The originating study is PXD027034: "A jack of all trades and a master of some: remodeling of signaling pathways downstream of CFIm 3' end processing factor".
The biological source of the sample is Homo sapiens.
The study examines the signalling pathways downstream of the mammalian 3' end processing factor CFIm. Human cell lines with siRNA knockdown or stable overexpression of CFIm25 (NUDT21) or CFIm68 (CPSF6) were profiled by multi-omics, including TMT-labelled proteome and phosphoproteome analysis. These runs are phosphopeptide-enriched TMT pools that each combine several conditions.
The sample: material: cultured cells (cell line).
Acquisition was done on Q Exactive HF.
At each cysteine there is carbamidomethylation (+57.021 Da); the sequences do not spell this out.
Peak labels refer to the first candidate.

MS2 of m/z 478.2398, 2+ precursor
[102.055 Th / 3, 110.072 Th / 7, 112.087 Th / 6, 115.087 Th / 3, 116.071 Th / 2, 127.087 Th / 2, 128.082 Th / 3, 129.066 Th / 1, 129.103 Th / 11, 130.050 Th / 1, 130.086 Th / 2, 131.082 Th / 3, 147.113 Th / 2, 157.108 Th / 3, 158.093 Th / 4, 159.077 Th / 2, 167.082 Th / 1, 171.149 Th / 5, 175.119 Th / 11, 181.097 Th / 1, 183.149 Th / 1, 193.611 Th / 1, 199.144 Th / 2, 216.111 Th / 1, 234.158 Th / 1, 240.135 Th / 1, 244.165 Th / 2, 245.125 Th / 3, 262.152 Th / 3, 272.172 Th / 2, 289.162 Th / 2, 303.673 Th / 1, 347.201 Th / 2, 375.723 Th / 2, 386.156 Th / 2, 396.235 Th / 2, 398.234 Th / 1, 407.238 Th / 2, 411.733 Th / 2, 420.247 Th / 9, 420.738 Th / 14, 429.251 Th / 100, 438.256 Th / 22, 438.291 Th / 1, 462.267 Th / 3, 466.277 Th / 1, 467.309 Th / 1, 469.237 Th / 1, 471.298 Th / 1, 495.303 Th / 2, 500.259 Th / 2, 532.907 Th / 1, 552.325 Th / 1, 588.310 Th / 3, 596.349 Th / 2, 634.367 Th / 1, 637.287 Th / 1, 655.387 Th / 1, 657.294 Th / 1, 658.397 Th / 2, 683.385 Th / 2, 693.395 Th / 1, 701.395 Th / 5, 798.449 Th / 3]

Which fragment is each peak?
175.119 is y1 +R; 262.152 is y2 +S; 462.267 is y4 +VT; 157.108 is y1-H2O; 158.093 is y1-NH3; 245.125 is y2-NH3; 588.310 is y6-H3PO4; 701.395 is y7-H3PO4; 396.235 is b4-H3PO4; 495.303 is b5-H3PO4; 596.349 is b6-H3PO4; 683.385 is b7-H3PO4; 429.251 is precursor-H3PO4++; 469.237 is precursor-H2O++; 112.087 is imm R-NH3

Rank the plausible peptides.
RIGS[Phospho]VTSR (firm, 98%)